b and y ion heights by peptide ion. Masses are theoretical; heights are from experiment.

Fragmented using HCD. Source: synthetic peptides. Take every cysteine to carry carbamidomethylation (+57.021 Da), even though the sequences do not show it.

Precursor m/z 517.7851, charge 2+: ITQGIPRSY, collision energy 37
> (182.081, 4) y1
> (215.139, 11) b2
> (261.637, 10) y4 2+
> (269.113, 2) y2
> (400.219, 6) b4
> (425.214, 7) y3
> (522.267, 100) y4
> (635.351, 11) y5
> (692.373, 90) y6
> (820.431, 46) y7
> (921.479, 24) y8

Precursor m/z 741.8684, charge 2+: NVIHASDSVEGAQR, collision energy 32
> (175.119, 9) y1
> (214.119, 68) b2
> (303.178, 2) y2
> (327.203, 16) b3
> (431.236, 20) y4
> (464.262, 23) b4
> (535.299, 15) b5
> (560.279, 9) y5
> (578.771, 85) y11 2+
> (622.331, 2) b6
> (635.313, 26) y12 2+
> (659.347, 4) y6
> (684.847, 3) y13 2+
> (737.358, 5) b7
> (746.379, 34) y7
> (824.390, 2) b8
> (861.406, 14) y8
> (948.438, 69) y9
> (1019.475, 100) y10
> (1052.501, 2) b10
> (1109.522, 3) b11
> (1156.534, 79) y11
> (1269.618, 16) y12

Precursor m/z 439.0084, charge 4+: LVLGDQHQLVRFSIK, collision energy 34
> (147.113, 42) y1
> (213.160, 32) b2
> (260.197, 7) y2
> (325.703, 10) y5 2+
> (347.229, 5) y3
> (375.237, 2) y6 2+
> (431.779, 3) y7 2+
> (457.589, 4) y11 3+
> (476.597, 29) y12 3+
> (494.297, 6) y4
> (495.808, 13) y8 2+
> (514.291, 17) y13 3+
> (552.314, 3) b10 2+
> (564.338, 42) y9 2+
> (628.367, 23) y10 2+
> (685.881, 17) y11 2+
> (714.391, 100) y12 2+
> (749.467, 13) y6
> (770.933, 17) y13 2+
> (862.551, 26) y7
> (891.468, 4) b8
> (990.609, 34) y8
> (1127.668, 7) y9

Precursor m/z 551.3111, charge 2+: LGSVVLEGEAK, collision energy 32
> (147.113, 5) y1
> (171.113, 33) b2
> (218.150, 20) y2
> (258.145, 32) b3
> (347.193, 3) y3
> (357.213, 10) b4
> (373.208, 4) y7 2+
> (404.214, 32) y4
> (456.282, 5) b5
> (533.257, 36) y5
> (646.341, 80) y6
> (745.409, 100) y7
> (844.477, 16) y8
> (931.509, 21) y9
> (988.531, 36) y10

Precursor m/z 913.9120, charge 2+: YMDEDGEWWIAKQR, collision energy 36
> (175.119, 41) y1
> (295.111, 20) b2
> (303.178, 30) y2
> (410.138, 29) b3
> (431.272, 46) y3
> (494.280, 3) y7 2+
> (502.310, 100) y4
> (587.312, 5) y9 2+
> (615.394, 85) y5
> (801.473, 95) y6
> (840.272, 3) b7
> (987.552, 85) y7
> (1116.595, 14) y8
> (1173.616, 65) y9
> (1288.643, 34) y10
> (1417.686, 11) y11
> (1532.713, 23) y12

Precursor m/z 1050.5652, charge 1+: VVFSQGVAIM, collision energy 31
> (199.144, 49) b2
> (263.142, 8) y2
> (334.180, 11) y3
> (346.213, 37) b3
> (433.245, 21) b4
> (561.303, 20) b5
> (618.325, 100) b6
> (717.393, 38) b7
> (788.430, 41) b8

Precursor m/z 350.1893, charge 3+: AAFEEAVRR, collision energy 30
> (143.081, 11) b2
> (175.119, 23) y1
> (251.166, 12) y4 2+
> (315.688, 20) y5 2+
> (331.220, 1) y2
> (380.209, 35) y6 2+
> (430.288, 2) y3
> (453.743, 100) y7 2+
> (489.262, 44) y8 2+
> (501.326, 3) y4
> (630.368, 4) y5
> (759.411, 2) y6

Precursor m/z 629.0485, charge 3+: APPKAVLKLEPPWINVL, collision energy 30
> (132.102, 27) y1
> (169.097, 19) b2
> (231.170, 35) y2
> (345.213, 3) y3
> (394.245, 4) b4
> (459.810, 1) b9 2+
> (465.282, 4) b5
> (524.332, 12) b10 2+
> (564.350, 10) b6
> (572.858, 10) b11 2+
> (621.384, 11) b12 2+
> (677.434, 7) b7
> (714.424, 100) b13 2+
> (741.429, 4) y6
> (770.966, 57) b14 2+
> (805.529, 2) b8
> (827.988, 97) b15 2+
> (838.482, 4) y7
> (877.522, 15) b16 2+
> (918.614, 3) b9
> (1047.656, 11) b10

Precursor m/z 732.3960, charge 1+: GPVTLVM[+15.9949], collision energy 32
> (155.081, 39) b2
> (166.053, 98) y1
> (254.150, 44) b3
> (265.122, 100) y2
> (355.198, 40) b4
> (378.206, 16) y3
> (468.282, 42) b5
> (479.253, 23) y4
> (567.350, 34) b6